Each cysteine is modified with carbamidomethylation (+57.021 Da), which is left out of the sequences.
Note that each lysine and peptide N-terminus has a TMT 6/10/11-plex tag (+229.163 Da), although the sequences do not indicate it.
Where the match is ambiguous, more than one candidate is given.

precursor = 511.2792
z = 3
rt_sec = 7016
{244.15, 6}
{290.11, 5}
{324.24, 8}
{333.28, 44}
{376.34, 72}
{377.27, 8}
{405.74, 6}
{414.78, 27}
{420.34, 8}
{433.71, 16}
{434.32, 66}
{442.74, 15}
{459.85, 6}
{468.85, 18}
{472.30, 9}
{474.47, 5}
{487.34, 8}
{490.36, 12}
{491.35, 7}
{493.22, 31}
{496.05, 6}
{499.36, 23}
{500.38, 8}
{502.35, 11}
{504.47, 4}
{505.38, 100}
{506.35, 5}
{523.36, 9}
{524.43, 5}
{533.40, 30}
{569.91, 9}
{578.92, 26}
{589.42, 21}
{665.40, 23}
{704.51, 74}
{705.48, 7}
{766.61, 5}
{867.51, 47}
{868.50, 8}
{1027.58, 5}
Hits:
#1 FIVDYCEK - 0.99
Modifications: only the fixed ones; Molecular formula: C65[13C]8H112N12[15N]2O19S; Mass error: -0.0 ppm; From protein: KIF-binding protein (KIFBP, Q96EK5); Position in protein: 578-585; Taxon: Homo sapiens; Measured neutral mass: 1530.816 Da; Order not shown by the fragments: F1-I2
Peak labels:
ion	m/z
y3++	333.28
y1	376.34
y4-H2O++	405.74
y4++	414.78
b5++	434.32
y5++ or b2-H2O	472.30
y2-H2O	487.34
b2	490.36
y2	505.38
y2 isotope	506.35
b3	589.42
y3	665.40
b4	704.51
b4 isotope	705.48
b5	867.51
b5 isotope	868.50
b6	1027.58

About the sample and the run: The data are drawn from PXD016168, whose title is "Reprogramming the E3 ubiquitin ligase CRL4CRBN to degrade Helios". Sample origin: Homo sapiens. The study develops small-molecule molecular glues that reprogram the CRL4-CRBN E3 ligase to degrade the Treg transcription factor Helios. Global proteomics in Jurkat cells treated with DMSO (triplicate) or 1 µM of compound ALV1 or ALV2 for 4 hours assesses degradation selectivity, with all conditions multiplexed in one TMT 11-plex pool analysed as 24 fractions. The sample: run type: fraction series; strain: Jurkat; material: cells; health: T-cell acute lymphoblastic leukemia cell line; time: 4 hours; tmt channels: vehicle (DMSO) x3, ALV1 1 µM, ALV2 1 µM; fraction: 15. Proteins were proteolysed with trypsin. Acquired on Orbitrap Fusion Lumos with CID. The fragment scans are low resolution (about ±0.5 m/z).